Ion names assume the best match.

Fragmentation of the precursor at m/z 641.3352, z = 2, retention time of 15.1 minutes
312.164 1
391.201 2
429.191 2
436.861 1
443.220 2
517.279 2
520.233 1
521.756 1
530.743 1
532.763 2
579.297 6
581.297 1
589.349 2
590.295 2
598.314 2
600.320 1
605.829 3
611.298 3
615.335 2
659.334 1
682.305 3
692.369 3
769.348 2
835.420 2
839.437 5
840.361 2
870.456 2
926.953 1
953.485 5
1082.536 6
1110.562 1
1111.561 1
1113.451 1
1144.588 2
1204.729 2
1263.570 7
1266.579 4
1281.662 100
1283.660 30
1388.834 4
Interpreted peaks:
* 579.297 = y5
* 692.369 = y6 +I
* 839.437 = y7 +F
* 953.485 = y8 +N
* 1082.536 = y9 +E
* 443.220 = b4
* 590.295 = b5 +F
* 532.763 = y9-H2O++
* 1281.662 = precursor
ID: AKENFIMVSSR 0.90
Modified residues: none; Elemental formula: C55H92N16O17S; Calculated mass: 1280.6547 Da; Intensity explained: 59%; Cleavages seen: 5 of 10; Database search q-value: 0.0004; Precursor neutral mass: 1280.656 Da

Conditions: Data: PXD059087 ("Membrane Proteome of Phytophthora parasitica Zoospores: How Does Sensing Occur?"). The sample under study is from Phytophthora nicotianae. Conditions of this sample: material: zoospore flagella membrane fraction; time: zoospore stage; medium: V8 liquid medium, then 2% water agar for 7 days, zoospores released in water; extract: membrane-enriched (Mem-PER), SDS-PAGE gel band in-gel tryptic digest. For digestion, trypsin was used. Which instrument? timsTOF Pro.